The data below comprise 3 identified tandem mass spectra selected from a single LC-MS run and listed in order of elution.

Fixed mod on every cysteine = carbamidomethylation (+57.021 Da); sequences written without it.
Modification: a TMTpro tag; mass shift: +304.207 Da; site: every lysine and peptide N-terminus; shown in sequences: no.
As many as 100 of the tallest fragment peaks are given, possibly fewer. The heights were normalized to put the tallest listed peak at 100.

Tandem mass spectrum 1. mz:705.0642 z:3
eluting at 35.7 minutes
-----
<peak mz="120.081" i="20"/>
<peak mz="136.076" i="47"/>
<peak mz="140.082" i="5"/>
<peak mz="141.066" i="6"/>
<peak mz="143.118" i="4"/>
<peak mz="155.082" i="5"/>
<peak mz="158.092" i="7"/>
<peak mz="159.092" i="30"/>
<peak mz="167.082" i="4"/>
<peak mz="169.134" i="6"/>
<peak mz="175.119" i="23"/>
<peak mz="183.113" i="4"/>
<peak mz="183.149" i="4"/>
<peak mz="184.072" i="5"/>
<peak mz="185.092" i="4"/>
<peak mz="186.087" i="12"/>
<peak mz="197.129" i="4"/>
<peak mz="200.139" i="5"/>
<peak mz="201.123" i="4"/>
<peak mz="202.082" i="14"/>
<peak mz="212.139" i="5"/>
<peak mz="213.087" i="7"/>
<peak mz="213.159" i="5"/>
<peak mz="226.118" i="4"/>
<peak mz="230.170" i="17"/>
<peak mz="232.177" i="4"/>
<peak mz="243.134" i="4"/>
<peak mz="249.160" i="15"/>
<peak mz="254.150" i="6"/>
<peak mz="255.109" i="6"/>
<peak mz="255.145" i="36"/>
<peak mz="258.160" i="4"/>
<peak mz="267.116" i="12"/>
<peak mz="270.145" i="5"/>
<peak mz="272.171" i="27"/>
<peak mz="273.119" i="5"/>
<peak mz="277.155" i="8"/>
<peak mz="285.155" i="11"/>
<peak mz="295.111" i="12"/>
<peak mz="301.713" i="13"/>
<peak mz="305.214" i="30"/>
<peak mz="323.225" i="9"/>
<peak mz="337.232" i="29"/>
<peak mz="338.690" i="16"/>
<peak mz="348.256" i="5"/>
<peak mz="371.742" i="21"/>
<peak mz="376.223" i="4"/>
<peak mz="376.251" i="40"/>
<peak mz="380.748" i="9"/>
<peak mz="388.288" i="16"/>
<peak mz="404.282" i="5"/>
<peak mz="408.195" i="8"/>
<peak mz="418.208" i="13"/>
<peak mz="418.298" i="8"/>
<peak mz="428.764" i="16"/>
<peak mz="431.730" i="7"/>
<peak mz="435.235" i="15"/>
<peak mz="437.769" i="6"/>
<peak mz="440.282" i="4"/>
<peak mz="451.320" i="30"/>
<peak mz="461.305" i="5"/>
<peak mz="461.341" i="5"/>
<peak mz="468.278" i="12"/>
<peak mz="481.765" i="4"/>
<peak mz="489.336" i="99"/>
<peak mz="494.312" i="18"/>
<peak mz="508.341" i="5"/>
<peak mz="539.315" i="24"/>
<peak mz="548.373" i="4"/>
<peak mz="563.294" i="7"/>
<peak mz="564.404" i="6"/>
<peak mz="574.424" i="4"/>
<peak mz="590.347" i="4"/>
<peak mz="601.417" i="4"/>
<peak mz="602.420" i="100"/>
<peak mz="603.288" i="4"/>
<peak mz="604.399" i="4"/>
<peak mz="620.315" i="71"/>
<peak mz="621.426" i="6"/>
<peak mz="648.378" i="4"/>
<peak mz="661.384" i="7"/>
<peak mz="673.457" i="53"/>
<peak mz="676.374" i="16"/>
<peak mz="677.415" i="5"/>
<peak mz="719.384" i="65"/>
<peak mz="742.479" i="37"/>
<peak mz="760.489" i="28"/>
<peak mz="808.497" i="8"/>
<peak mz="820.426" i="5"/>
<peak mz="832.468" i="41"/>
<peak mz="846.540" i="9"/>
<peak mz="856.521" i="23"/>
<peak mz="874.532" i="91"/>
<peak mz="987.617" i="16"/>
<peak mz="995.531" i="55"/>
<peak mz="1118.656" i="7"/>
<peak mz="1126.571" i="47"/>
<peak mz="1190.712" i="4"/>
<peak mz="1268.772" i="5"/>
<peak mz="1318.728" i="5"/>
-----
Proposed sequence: AIIASNIMYIVGQYPR
Match confidence: 99%
Order not shown by the fragments: none
Peaks accounted for: {"136.076": "imm(Y)", "158.092": "y1-17", "175.119": "y1", "184.072": "internal-SN-18", "186.087": "internal-GQ", "202.082": "internal-SN", "213.159": "internal-IV", "249.160": "internal-YI-28", "255.109": "internal-ASN-18", "255.145": "y2-17", "267.116": "internal-MY-28", "272.171": "y2", "273.119": "internal-ASN", "277.155": "internal-YI", "285.155": "internal-VGQ", "295.111": "internal-MY", "305.214": "tag ion", "348.256": "a1", "376.223": "internal-YIV", "376.251": "b1", "408.195": "internal-IMY", "418.208": "y3-17", "435.235": "y3", "461.341": "a2", "489.336": "b2", "563.294": "y4", "574.424": "a3", "602.420": "b3", "603.288": "y5-17", "620.315": "y5", "673.457": "b4", "719.384": "y6", "742.479": "b5-18", "760.489": "b5", "832.468": "y7", "846.540": "a6", "856.521": "b6-18", "874.532": "b6", "987.617": "b7", "995.531": "y8", "1118.656": "b8", "1126.571": "y9"}

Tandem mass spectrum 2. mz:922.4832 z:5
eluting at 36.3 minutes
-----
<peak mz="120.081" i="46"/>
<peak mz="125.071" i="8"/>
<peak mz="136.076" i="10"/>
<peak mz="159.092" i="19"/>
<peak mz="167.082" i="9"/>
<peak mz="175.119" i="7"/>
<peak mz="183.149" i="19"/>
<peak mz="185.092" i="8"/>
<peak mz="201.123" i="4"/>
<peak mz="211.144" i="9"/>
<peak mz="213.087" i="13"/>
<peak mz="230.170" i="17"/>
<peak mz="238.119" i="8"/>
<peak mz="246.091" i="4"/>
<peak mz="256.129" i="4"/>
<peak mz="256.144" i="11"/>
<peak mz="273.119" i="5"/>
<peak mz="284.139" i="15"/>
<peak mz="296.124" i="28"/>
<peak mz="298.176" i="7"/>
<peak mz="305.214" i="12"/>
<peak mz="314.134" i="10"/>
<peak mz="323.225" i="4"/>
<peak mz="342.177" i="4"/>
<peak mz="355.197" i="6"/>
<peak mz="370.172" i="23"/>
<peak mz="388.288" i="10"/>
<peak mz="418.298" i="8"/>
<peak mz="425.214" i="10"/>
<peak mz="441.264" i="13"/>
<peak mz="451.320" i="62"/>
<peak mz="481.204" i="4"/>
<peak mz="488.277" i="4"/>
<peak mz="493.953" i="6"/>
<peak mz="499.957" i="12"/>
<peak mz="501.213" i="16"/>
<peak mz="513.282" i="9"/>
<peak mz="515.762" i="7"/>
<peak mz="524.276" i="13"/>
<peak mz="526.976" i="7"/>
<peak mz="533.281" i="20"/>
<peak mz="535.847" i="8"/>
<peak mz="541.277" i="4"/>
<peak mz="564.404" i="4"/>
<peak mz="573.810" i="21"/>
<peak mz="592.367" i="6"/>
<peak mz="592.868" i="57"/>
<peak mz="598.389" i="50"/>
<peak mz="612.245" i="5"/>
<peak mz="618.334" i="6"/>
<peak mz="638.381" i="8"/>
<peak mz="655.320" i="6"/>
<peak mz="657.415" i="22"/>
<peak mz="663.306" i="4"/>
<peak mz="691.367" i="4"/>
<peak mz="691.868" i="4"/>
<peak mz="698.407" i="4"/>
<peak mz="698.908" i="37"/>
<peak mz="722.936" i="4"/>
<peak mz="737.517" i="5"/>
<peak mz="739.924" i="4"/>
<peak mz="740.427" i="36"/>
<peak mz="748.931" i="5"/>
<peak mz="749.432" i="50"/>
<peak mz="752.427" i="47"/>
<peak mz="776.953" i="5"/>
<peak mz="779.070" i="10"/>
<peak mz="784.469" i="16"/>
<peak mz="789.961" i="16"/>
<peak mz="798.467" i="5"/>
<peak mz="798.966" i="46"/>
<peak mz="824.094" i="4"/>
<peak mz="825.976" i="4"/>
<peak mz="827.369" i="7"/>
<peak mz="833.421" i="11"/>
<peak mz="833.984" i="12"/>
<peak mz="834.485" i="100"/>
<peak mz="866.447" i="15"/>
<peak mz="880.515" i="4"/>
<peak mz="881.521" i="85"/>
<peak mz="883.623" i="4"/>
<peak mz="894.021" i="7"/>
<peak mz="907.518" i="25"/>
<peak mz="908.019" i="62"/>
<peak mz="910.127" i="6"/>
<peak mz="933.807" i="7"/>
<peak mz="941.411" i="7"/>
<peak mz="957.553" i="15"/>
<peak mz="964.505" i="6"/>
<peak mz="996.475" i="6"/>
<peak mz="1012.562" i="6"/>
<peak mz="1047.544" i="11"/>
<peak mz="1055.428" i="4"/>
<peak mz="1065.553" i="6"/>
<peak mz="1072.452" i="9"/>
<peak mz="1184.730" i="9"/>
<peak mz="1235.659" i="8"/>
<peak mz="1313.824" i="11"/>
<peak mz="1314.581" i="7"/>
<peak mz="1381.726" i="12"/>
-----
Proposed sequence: KIGYNPDTVAFVPISGWNGDNMLEPSANMPWFK
Match confidence: 90%
Order not shown by the fragments: I2-Y4, P6-D7, P13-E24, P25-N28
Peaks accounted for: {"120.081": "imm(F)", "136.076": "imm(Y)", "159.092": "imm(W)", "167.082": "internal-PS-18", "183.149": "internal-PI-28", "185.092": "internal-PS", "201.123": "internal-TV", "211.144": "internal-PI", "213.087": "internal-PD", "238.119": "internal-PSA-18", "246.091": "internal-NM", "256.129": "internal-PSA", "256.144": "internal-PW-28", "273.119": "internal-SAN", "284.139": "internal-PW", "296.124": "internal-PDT-18", "298.176": "internal-PIS", "305.214": "tag ion", "314.134": "internal-PDT", "355.197": "internal-PISG", "370.172": "internal-PSAN", "441.264": "y4^2", "451.320": "y1", "501.213": "internal-PSANM", "535.847": "b4^2", "541.277": "internal-PISGW", "592.868": "b5^2", "598.389": "y2", "655.320": "internal-PISGWN", "691.367": "y9^2", "691.868": "y9^2 13C", "698.908": "b7^2", "737.517": "b1", "740.427": "b8-18^2", "749.432": "b8^2", "784.469": "y3", "789.961": "b9-18^2", "798.966": "b9^2", "825.976": "b10-17^2", "834.485": "b10^2", "881.521": "y4", "908.019": "b11^2", "957.553": "b12^2", "1012.562": "y5", "1184.730": "b5", "1381.726": "y9"}

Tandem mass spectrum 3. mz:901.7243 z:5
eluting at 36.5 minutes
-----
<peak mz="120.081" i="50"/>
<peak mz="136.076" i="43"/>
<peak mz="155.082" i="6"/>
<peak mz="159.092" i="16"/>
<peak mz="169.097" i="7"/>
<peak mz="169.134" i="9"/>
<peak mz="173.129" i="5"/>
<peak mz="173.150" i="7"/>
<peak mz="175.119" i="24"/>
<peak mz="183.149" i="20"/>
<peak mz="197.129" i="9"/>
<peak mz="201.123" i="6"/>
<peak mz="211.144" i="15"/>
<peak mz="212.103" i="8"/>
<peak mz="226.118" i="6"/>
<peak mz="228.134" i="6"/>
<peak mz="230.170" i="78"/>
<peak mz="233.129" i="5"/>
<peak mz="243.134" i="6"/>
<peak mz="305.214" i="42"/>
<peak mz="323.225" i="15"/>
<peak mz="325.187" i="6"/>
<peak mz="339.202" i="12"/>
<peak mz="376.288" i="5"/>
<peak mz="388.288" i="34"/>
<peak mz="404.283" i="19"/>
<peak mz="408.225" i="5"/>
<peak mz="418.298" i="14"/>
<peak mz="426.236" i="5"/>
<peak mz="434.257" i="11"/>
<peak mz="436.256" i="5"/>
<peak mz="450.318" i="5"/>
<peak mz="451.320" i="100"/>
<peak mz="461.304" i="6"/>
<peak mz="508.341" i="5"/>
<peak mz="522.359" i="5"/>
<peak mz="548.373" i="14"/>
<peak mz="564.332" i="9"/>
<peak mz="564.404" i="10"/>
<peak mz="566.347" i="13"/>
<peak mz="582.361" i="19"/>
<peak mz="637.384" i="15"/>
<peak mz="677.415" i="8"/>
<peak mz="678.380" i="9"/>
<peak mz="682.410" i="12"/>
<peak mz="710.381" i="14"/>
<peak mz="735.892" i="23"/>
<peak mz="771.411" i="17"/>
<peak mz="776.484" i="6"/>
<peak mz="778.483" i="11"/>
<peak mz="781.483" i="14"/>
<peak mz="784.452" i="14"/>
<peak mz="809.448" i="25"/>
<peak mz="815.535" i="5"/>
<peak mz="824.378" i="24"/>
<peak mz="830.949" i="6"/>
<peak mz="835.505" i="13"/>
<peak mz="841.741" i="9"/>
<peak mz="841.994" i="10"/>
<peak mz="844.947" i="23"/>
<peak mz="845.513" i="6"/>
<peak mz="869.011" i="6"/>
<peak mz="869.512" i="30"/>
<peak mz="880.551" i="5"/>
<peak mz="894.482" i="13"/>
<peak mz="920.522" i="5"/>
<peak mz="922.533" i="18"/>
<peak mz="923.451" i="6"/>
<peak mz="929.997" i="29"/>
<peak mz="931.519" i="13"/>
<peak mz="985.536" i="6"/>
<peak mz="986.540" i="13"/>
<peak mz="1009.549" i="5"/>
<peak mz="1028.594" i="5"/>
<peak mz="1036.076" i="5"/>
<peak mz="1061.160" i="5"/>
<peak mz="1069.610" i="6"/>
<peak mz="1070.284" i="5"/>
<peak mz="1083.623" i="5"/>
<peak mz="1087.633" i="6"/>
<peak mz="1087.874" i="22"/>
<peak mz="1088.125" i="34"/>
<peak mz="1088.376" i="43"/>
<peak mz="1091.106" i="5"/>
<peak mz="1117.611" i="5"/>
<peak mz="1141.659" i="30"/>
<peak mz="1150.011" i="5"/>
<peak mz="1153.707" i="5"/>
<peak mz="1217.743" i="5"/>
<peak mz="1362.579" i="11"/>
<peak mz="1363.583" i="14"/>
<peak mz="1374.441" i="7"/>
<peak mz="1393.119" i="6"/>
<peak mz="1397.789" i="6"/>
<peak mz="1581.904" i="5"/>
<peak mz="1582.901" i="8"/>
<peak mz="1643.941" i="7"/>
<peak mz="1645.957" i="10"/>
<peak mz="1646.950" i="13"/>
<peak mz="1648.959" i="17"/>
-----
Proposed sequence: EMSGDVKDAFVAIVQSVKNKPLFFADK
Match confidence: 99%
Order not shown by the fragments: M2-D5, S16-K20, P21-L22
Peaks accounted for: {"120.081": "imm(F)", "305.214": "tag ion", "434.257": "b1", "451.320": "y1", "566.347": "y2", "637.384": "y3", "678.380": "b7^2", "735.892": "b8^2", "771.411": "b9^2", "778.483": "y8-18^2", "784.452": "y4", "824.378": "b5", "835.505": "y9-18^2", "844.947": "b10^2", "894.482": "b11^2", "923.451": "b6", "929.997": "b12^2", "931.519": "y5", "986.540": "b13^2", "1036.076": "b14^2", "1091.106": "b15-18^2", "1141.659": "y7", "1153.707": "y12^2", "1217.743": "y13^2"}

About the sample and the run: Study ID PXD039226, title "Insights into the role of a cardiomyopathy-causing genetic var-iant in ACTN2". Organism: Mus musculus. The study asks how the cardiomyopathy-causing Actn2 p.Met228Thr missense variant affects the developing heart, using homozygous mouse embryos, which die before birth. Ventricles from wild-type and homozygous E15.5 embryos (6 per group) were compared by TMT-labelled quantitative proteomics, multiplexed in a single run. Experimental condition: strain: C57BL/6J; material: embryonic heart ventricle; time: embryonic day 15.5; multiplexed genotypes: wild type and homozygous Actn2 p.Met228Thr (6 each). Proteins were digested with trypsin. Spectra were acquired on Q Exactive HF.